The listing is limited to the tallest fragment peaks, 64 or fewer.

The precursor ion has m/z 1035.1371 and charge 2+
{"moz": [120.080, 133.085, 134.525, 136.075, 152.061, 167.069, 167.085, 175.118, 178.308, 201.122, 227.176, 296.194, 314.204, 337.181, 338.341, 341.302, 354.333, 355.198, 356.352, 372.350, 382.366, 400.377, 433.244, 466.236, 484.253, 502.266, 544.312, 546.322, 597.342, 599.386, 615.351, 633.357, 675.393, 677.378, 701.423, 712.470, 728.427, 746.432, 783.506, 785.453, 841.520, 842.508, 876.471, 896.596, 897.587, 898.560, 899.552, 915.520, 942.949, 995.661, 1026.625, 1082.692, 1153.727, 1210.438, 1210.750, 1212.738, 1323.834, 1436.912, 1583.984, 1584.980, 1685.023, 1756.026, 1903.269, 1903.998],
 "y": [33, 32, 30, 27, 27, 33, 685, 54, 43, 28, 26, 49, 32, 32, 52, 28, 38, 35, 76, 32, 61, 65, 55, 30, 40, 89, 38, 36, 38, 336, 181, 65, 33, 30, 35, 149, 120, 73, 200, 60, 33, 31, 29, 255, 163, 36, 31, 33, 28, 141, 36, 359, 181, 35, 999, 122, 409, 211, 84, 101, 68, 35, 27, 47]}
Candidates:
- LSLATFLLGASVLALPLLTR - very strong
PTMs: none; Chemical formula: C98H169N23O25; Monoisotopic mass: 2068.2660 Da; Error: -3.1 ppm; Share of listed intensity explained: 65%; Bonds covered: 15 of 19; Organism: Homo sapiens; Precursor neutral mass: 2068.260 Da; Residues the ladder does not order: L1-S2, P16-T19
What each peak is:
120.080 → imm(F)
175.118 → y(1)
201.122 → b(2)
227.176 → internal-LL
296.194 → b(3)-H2O
314.204 → b(3)
433.244 → internal-LATF
599.386 → y(5)
615.351 → b(6)-H2O
633.357 → b(6)
712.470 → y(6)
728.427 → b(7)-H2O
746.432 → b(7)
783.506 → y(7)
841.520 → b(8)-H2O
896.596 → y(8)
995.661 → y(9)
1026.625 → prec-NH3++
1082.692 → y(10)
1153.727 → y(11)
1210.750 → y(12)
1323.834 → y(13)
1436.912 → y(14)
1583.984 → y(15)
1584.980 → y(15) isotope
1685.023 → y(16)

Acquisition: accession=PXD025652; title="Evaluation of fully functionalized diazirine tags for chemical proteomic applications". This one is from Homo sapiens. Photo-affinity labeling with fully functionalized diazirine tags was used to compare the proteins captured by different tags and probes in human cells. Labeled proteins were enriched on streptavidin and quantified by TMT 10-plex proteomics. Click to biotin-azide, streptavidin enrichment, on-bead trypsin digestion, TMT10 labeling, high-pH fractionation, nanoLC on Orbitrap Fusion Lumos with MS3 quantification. Proteins were subjected to digestion with trypsin. Instrument = Orbitrap Fusion Lumos; fragmentation = HCD.